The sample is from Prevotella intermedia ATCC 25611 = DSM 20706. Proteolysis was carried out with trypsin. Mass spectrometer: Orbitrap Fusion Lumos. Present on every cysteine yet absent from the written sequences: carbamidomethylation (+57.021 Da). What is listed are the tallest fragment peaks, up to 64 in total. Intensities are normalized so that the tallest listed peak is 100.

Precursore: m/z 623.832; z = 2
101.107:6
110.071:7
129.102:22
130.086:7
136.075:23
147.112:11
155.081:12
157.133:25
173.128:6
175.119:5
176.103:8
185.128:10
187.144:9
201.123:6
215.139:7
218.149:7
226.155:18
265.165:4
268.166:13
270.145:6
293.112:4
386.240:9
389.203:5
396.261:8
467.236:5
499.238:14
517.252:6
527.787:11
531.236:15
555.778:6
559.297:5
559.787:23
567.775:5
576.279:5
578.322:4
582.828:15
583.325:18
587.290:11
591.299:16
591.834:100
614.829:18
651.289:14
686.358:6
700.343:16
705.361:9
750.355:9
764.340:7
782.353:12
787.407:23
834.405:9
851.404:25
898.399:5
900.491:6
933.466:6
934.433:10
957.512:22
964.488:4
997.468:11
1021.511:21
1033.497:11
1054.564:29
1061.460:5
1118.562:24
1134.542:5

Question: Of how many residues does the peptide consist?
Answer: It contains 12 residues.

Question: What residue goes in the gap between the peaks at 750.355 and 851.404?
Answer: For a gap of 101.049, the match is threonine (T), with residue mass 101.048.

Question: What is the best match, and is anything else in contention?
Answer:
- KPGITVSM[+15.9949]GGQR | almost certain

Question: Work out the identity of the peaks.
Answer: 175.119 -> y1 +R, 651.289 -> y6, 750.355 -> y7 +V, 851.404 -> y8 +T, 964.488 -> y9 +I, 1021.511 -> y10 +G, 1118.562 -> y11 +P, 559.787 -> y11^2+, 226.155 -> b2 +KP, 396.261 -> b4 +GI, 587.290 -> y6-CH4SO, 686.358 -> y7-CH4SO, 787.407 -> y8-CH4SO, 900.491 -> y9-CH4SO, 957.512 -> y10-CH4SO, 1054.564 -> y11-CH4SO, 527.787 -> y11-CH4SO^2+, 265.165 -> b3-H2O, 101.107 -> a1, 591.834 -> precursor-CH4SO^2+, 614.829 -> precursor-H2O^2+, 268.166 -> int PGI

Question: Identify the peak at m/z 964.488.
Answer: At m/z 964.488 the ion is y9, which denotes the last 9 residues (ITVSMGGQR), charge 1+.